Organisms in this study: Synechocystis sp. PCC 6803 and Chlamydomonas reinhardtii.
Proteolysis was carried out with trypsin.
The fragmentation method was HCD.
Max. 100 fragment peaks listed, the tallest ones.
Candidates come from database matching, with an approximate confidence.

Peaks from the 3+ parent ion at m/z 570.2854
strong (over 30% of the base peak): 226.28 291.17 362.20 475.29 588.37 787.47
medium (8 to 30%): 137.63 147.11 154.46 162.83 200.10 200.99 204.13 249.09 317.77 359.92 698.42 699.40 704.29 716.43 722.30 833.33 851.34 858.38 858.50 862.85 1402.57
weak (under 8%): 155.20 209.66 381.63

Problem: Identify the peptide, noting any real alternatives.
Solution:
1. M[+15.9949]TGISDTEAAQLIASGK (almost certain)

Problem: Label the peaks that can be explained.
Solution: y1 147.11 | internal AQ 200.10 | y2 204.13 | b2 249.09 | y3 291.17 | y4 362.20 | y5 475.29 | y6 588.37 | y7-H2O 698.42 | y7-NH3 699.40 | b7-H2O 704.29 | y7 716.43 | b7 722.30 | y8 787.47 | b8-H2O 833.33 | b8 851.34 | b9-CH4SO 858.38 | y9 858.50

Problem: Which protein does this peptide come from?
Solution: Phosphate acetyltransferase (CHLRE_17g699000v5, A0A2K3CNT9, Chlamydomonas reinhardtii), residues 134 to 150.

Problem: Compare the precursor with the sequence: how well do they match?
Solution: Compared with the calculated m/z (570.2856), the error amounts to -0.3 ppm.

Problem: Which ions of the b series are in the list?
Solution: b2, b7 and b8.